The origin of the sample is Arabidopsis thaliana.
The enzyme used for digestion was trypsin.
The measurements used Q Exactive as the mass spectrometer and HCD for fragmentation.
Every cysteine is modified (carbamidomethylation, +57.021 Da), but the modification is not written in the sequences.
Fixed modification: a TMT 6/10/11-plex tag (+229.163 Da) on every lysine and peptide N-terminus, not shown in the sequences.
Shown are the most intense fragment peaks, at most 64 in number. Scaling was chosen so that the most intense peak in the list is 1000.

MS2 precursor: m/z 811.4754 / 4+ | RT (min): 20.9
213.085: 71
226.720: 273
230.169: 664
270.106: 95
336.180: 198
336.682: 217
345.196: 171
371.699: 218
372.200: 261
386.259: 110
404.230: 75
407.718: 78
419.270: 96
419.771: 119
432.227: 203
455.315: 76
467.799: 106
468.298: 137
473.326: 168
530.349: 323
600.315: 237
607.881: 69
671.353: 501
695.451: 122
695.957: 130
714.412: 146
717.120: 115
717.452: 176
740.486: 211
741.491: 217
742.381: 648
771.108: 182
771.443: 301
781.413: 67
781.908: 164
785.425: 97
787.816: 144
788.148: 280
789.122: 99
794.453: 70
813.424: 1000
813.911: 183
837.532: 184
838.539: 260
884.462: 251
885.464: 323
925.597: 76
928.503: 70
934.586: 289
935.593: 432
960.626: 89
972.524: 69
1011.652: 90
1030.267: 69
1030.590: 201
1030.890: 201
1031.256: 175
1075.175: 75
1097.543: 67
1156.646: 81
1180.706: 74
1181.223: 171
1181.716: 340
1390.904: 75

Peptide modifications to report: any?
No modifications to list.

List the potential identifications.
DSPAAAAAPDGATATKPKPPPIGPK [99%]

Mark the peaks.
* 230.169 = intact tag
* 270.106 = int. PDG
* 345.196 = b_1
* 404.230 = a_2
* 419.270 = y_6++
* 432.227 = b_2
* 455.315 = y_2-H2O
* 467.799 = y_7++
* 473.326 = y_2
* 530.349 = y_3
* 600.315 = b_4
* 671.353 = b_5
* 740.486 = y_5
* 742.381 = b_6
* 785.425 = a_7
* 813.424 = b_7
* 837.532 = y_6
* 884.462 = b_8
* 934.586 = y_7

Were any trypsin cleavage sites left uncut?
No missed cleavages.

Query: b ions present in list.
b1, b2, b4, b5, b6, b7 and b8.